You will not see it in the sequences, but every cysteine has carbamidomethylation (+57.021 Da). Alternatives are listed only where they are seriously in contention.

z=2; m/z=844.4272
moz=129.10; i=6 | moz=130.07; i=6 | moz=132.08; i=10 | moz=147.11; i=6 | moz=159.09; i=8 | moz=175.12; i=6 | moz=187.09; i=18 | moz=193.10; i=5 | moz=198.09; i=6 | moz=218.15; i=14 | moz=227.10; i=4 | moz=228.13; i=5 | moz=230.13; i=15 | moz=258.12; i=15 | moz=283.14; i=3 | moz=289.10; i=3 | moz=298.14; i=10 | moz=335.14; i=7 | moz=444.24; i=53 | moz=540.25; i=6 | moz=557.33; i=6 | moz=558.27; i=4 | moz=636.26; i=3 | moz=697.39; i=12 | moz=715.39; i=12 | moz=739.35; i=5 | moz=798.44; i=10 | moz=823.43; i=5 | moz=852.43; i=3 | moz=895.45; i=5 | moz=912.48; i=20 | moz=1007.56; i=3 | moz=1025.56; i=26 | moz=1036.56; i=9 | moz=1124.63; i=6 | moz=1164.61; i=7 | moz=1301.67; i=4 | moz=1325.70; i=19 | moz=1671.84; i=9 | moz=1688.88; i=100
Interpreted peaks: -
Proposed sequence: no confident match
Precursor neutral mass: 1686.840 Da

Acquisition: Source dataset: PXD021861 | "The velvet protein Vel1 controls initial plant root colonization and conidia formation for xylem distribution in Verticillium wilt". The material is from Verticillium dahliae JR2. Sample details: strain: JR2; material: mycelium; medium: potato dextrose medium; time: 72 h growth; extract: GFP-Trap affinity pull-down. Digestion: trypsin. The experiment used Q Exactive HF as its mass spectrometer. Fragment m/z values are singly charged equivalents where a charge could be assigned, and as recorded otherwise.